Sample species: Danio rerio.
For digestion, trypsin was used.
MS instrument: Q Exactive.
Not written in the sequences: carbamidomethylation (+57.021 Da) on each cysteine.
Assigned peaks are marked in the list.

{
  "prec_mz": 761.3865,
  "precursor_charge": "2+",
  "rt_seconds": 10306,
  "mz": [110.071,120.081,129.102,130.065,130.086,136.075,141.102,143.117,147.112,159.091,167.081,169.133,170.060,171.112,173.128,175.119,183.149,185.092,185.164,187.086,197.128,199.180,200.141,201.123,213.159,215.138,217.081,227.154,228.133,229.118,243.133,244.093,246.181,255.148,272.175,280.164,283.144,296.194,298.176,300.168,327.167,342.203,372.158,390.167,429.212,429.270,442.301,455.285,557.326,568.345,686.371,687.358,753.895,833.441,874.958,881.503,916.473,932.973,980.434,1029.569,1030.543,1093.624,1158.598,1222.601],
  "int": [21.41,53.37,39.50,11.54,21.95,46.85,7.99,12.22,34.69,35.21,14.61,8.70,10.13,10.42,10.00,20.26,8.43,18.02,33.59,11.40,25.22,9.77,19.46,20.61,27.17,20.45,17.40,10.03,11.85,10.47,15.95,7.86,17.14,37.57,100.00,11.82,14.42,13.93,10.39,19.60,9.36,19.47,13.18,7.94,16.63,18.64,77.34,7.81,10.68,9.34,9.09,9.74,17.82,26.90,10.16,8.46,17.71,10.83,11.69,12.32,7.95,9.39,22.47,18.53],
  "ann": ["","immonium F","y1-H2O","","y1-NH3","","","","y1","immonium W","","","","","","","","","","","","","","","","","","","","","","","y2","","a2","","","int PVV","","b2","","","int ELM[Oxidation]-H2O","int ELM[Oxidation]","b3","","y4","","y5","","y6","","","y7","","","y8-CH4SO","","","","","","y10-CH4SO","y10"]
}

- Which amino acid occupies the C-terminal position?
  Lysine (K).

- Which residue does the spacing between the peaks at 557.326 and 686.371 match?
  Difference 129.045, in line with glutamate (E) (residue mass 129.043).

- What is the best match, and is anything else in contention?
  WIELM[Oxidation]FEDPVVK
Probability: 99%
Other candidates: -

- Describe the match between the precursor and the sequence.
  Computed m/z 761.3865, giving 0.0 ppm error.